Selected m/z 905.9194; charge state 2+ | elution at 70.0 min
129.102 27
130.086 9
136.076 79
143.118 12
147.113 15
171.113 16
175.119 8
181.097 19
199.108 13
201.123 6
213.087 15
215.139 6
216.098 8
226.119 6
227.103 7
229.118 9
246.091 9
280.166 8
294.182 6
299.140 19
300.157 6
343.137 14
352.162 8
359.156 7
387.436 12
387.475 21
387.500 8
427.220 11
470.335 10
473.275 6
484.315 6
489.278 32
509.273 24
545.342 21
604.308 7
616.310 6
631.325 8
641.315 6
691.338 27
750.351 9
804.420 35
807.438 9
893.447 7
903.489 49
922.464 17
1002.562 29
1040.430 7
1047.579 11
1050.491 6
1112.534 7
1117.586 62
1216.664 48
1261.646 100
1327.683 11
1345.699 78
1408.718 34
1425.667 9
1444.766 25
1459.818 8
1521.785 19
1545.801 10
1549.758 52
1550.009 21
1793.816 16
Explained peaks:
y1: 147.11
y2: 294.18
y4: 509.27
y9: 1112.53
b2: 226.12
y1-H2O: 129.10
y1-NH3: 130.09
b8-H2O: 1040.43
imm Y: 136.08
Sequences that fit:
- QPYYFNMNMITNFK (0.90)
Molecular formula: C84H119N19O22S2
Calculated mass: 1809.8218 Da
Cleavages seen: 5 of 13
From protein: Uncharacterized protein (FUT82_06750, A0A0B7GW28)
Looks chimeric with: GNYSM[Oxidation]GVTEQIIFPEIDFDKIER, charge 3, m/z 906.44; its peaks: y1 175.12, y4 545.34, y6 807.44, y7 922.46, y10 1261.65, y11 1408.72

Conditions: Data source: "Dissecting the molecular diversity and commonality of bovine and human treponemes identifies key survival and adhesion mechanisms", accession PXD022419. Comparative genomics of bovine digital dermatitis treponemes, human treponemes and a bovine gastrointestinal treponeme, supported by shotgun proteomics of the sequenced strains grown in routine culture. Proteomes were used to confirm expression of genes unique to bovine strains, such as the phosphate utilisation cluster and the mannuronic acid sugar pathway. Digestion enzyme: trypsin. The peptides were measured on Q Exactive.